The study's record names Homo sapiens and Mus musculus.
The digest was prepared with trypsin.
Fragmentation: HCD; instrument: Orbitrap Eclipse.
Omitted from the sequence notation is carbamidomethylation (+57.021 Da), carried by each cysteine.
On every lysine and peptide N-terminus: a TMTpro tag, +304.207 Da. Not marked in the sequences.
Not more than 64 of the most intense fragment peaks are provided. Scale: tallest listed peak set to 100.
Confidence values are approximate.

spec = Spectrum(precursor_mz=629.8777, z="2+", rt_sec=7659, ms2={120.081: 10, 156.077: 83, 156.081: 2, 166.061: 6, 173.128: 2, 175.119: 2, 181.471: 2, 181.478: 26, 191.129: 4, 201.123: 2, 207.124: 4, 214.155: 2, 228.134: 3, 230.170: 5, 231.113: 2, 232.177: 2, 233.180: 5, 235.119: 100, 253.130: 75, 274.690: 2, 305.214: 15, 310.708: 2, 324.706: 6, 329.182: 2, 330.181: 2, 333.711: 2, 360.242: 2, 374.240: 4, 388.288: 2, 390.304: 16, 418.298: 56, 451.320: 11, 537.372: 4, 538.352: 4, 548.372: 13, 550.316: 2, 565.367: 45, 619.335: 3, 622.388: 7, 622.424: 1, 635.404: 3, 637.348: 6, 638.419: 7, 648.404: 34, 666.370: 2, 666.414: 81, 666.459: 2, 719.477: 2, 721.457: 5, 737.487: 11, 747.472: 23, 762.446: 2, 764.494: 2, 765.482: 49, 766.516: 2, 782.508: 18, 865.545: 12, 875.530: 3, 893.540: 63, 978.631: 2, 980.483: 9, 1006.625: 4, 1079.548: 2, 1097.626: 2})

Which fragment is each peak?
156.077 y1 | 253.130 y2 | 418.298 b1 | 565.367 b2 | 666.414 b3 | 765.482 b4 | 893.540 b5 | 1006.625 b6 | 235.119 y2-H2O | 648.404 b3-H2O | 747.472 b4-H2O | 875.530 b5-H2O | 390.304 a1 | 537.372 a2 | 638.419 a3 | 737.487 a4 | 865.545 a5 | 978.631 a6 | 173.128 int(TV-CO) | 201.123 int(TV) | 228.134 int(VQ) | 329.182 int(TVQ) | 120.081 F immonium | 305.214 tag ion

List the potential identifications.
LFTVQIPH [99%]

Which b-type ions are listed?
b1, b2, b3, b4, b5 and b6.

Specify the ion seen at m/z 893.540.
m/z 893.540 corresponds to b5, i.e. the first 5 residues (LFTVQ), charge 1+.